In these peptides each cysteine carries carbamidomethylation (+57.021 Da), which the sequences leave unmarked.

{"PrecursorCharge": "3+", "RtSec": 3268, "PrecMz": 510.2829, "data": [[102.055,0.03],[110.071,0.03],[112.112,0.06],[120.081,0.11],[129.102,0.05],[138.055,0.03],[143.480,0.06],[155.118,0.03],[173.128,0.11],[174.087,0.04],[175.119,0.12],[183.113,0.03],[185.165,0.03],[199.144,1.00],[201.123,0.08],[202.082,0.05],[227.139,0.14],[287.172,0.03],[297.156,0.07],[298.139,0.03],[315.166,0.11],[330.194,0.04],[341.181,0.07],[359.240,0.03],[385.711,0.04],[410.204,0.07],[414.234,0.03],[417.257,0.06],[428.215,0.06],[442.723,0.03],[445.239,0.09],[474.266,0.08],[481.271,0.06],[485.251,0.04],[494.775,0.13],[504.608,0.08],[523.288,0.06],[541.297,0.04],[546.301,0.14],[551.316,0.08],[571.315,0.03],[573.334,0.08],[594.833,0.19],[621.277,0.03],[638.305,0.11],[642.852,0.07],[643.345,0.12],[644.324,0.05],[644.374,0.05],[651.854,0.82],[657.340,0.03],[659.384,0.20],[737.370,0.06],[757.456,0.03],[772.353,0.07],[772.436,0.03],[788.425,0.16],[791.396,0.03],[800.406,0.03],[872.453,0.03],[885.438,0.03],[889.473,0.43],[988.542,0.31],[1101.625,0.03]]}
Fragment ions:
| m/z | ion |
|---|---|
| 102.055 | Imm-E |
| 173.128 | internal SI-CO |
| 174.087 | internal NS-CO |
| 175.119 | y1 |
| 183.113 | internal SI-H2O |
| 199.144 | a2 |
| 201.123 | internal SI |
| 202.082 | internal NS |
| 227.139 | b2 |
| 297.156 | internal LNS-H2O |
| 315.166 | internal LNS |
| 330.194 | y5++ |
| 341.181 | b3 |
| 385.711 | y6-H2O++ |
| 410.204 | b4-H2O |
| 414.234 | internal NSIV |
| 417.257 | y3 |
| 428.215 | b4 |
| 445.239 | y7++ |
| 494.775 | y8++ |
| 504.608 | precursor-NH3+++ |
| 523.288 | b5-H2O |
| 541.297 | b5 |
| 546.301 | y4 |
| 551.316 | y9++ |
| 594.833 | y10++ |
| 642.852 | y11-H2O++ |
| 643.345 | y11-NH3++ |
| 651.854 | y11++ |
| 659.384 | y5 |
| 788.425 | y6 |
| 872.453 | y7-NH3 |
| 889.473 | y7 |
| 988.542 | y8 |
| 1101.625 | y9 |
Peptide candidates:
1) [Delta:H(2)C(2)]-SLNSIVTELENKR (confidence 80%)
Neutral mass: 1527.827 Da

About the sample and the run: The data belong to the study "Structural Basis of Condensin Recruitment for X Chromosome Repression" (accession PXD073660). Origin (species): Caenorhabditis elegans. Recorded for this sample: treatment: BS3 cross-linking; dose: 0.5 mM BS3; extract: in-gel trypsin digest of cross-linked bands. Digestion of the proteins employed trypsin. The spectra were recorded on Orbitrap Ascend.